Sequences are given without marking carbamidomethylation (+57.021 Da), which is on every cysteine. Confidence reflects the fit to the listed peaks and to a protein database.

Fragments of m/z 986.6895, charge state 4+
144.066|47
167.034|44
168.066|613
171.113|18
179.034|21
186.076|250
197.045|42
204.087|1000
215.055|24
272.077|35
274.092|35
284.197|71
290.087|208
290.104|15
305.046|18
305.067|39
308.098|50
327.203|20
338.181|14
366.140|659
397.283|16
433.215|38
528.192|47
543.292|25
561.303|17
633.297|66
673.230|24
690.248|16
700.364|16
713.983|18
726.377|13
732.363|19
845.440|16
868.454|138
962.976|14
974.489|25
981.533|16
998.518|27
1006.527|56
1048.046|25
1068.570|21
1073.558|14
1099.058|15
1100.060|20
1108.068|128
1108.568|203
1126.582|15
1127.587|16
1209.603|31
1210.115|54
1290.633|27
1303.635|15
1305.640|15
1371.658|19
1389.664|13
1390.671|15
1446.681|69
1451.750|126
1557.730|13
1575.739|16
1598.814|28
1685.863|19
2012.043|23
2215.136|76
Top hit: VN[Glycan:HexNAc4Hex5NeuGc1]LSFPSAQSLPASDTHLK at M+2, 0.90
Molecular formula: C162H261N29O83 | Matched intensity: 82% | Bonds covered: 7 of 18 | From protein: Pregnancy zone protein (Pzp, Q61838) | Residues: 567-585 | Organism: Mus musculus | Observed mass: 3942.729 Da (M+2 peak) | Order not shown by the fragments: V1-L3, P6-Q9, P12-A13, S14-K19
Matched peaks: {"144.066": "ox HexNAc fragment", "168.066": "ox HexNAc-2H2O", "186.076": "ox HexNAc-H2O", "204.087": "ox HexNAc", "290.087": "ox NeuGc-H2O", "308.098": "ox NeuGc", "327.203": "b3", "366.140": "ox HexHexNAc", "528.192": "ox Hex2HexNAc", "543.292": "b5-H2O", "561.303": "b5", "700.364": "y6", "726.377": "y14²⁺", "868.454": "y8", "981.533": "y9", "1006.527": "Y0²⁺", "1068.570": "y10", "1108.068": "Y1²⁺", "1108.568": "Y1²⁺ iso1", "1126.582": "b11-H2O", "1127.587": "b11-NH3", "1209.603": "Y2²⁺", "1210.115": "Y2²⁺ iso1", "1290.633": "Y3²⁺", "1371.658": "Y4²⁺", "1451.750": "y14", "1598.814": "y15", "1685.863": "y16", "2012.043": "Y0", "2215.136": "Y1"}

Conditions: The sample derives from Mus musculus. Experimental condition: material: cerebrospinal fluid. Enzyme: trypsin. Mass spectrometer: Q Exactive HF. Fragmentation method: HCD.